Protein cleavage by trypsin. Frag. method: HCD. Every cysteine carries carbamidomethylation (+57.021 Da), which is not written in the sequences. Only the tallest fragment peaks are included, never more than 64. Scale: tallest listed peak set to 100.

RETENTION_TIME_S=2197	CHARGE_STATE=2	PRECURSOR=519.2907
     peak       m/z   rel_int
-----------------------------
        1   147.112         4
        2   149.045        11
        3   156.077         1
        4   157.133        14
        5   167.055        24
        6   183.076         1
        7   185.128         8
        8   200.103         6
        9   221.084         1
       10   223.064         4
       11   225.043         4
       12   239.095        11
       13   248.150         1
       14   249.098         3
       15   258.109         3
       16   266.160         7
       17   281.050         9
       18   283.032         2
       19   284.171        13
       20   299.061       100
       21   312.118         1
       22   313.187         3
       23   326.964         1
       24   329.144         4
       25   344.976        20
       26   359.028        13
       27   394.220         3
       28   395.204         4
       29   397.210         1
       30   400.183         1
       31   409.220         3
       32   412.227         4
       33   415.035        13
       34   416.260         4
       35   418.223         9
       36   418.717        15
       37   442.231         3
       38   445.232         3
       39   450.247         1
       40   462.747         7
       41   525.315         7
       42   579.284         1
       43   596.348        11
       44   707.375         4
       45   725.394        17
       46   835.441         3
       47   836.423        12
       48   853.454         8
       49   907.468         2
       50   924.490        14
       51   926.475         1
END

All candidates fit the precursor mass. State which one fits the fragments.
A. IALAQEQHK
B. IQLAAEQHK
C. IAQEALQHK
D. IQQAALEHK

C, IAQEALQHK. How many b and y ions does each candidate match? 7 for A, 5 for B, 12 for C and 4 for D.

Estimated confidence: 0.99
Fragment assignments: 147.112 y1 | 157.133 a2 | 185.128 b2 | 266.160 y2-H2O | 284.171 y2 | 313.187 b3 | 329.144 int(AQE) | 394.220 y3-H2O | 395.204 y3-NH3 | 400.183 int(AQEA) | 412.227 y3 | 418.223 y7-H2O²⁺ | 418.717 y7-NH3²⁺ | 442.231 b4 | 450.247 int(ALQH) | 462.747 y8²⁺ | 525.315 y4 | 596.348 y5 | 725.394 y6 | 835.441 y7-H2O | 836.423 y7-NH3 | 853.454 y7 | 907.468 y8-NH3 | 924.490 y8